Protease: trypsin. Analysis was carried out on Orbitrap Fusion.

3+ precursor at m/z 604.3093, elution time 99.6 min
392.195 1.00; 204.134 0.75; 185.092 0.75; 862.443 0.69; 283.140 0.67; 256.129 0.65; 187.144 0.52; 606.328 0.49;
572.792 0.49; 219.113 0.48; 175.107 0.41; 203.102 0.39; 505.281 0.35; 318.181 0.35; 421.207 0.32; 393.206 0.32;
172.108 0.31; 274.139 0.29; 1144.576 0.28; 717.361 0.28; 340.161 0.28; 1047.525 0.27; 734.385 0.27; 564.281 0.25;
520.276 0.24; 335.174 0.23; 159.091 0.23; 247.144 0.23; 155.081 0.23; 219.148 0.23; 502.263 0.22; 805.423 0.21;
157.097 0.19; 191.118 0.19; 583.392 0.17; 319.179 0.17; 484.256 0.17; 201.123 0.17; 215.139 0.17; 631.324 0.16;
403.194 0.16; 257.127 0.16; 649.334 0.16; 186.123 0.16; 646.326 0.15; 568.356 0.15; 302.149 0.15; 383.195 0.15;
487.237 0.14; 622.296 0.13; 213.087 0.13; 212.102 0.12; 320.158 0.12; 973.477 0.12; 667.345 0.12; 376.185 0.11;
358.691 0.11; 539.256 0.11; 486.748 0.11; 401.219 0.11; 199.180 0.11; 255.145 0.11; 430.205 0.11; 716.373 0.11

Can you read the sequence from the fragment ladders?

The neutral mass of the precursor (m/z 604.3093, 3+) is 1809.906 Da.

y-ion series, C-terminus onward, starting at 19.018 (water plus a proton):
y2 204.134: +185.116 = a gap (could be G + K, in either order)
y3 335.174: +131.040 = M
y4 392.195: +57.021 = G
y5 505.281: +113.086 = L/I
y6 606.328: +101.047 = T
y7 734.385: +128.057 = Q
y8 805.423: +71.038 = A
y9 862.443: +57.020 = G
y11 1047.525: +185.082 = a gap (could be A + N, or G + Q, in either order)
y12 1144.576: +97.051 = P
The last y ion falls 666.34 short of MH+, which corresponds to an open gap

b series, N-terminal residue first, counted from a proton (1.007):
b2 203.102: +202.095 = a gap (could be A + M, or T + T, in either order)
b3 274.139: +71.037 = A
b4 421.207: +147.068 = F
b5 520.276: +99.069 = V
b6 667.345: +147.069 = F

These singly charged ions give only part of the sequence: {202.095}AFVFP{185.082}GAQTLGM{185.116}. Each L may be isoleucine.

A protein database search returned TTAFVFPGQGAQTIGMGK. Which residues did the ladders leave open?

TT weighs 202.095, for the gap of 202.095.
GQ weighs 185.080, for the gap of 185.082.
GK weighs 185.116, for the gap of 185.116.
The peptide's calculated mass is 1809.908 Da.

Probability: 99%
Ions assigned: 155.081 -> PG internal, 175.107 -> a2, 185.092 -> b2-H2O, 186.123 -> y2-H2O, 187.144 -> TI-CO internal, 191.118 -> AF-CO internal, 203.102 -> b2, 204.134 -> y2, 215.139 -> TI internal, 219.113 -> AF internal, 219.148 -> FV-CO internal, 247.144 -> FV internal, 256.129 -> b3-H2O, 274.139 -> b3, 283.140 -> PGQ internal, 302.149 -> FPG internal, 318.181 -> AFV internal, 320.158 -> TAF internal, 335.174 -> y3, 340.161 -> PGQG internal, 358.691 -> y7-H2O++, 392.195 -> y4, 401.219 -> VFPG internal, 403.194 -> b4-H2O, 421.207 -> b4, 430.205 -> FPGQ internal, 486.748 -> y10-H2O++, 487.237 -> y10-NH3++, 502.263 -> b5-H2O, 505.281 -> y5, 520.276 -> b5, 539.256 -> PGQGAQ internal, 564.281 -> y12-NH3++, 572.792 -> y12++, 606.328 -> y6, 646.326 -> y13++, 649.334 -> b6-H2O, 667.345 -> b6, 716.373 -> y7-H2O, 717.361 -> y7-NH3, 734.385 -> y7, 805.423 -> y8, 862.443 -> y9, 973.477 -> y10-NH3, 1047.525 -> y11, 1144.576 -> y12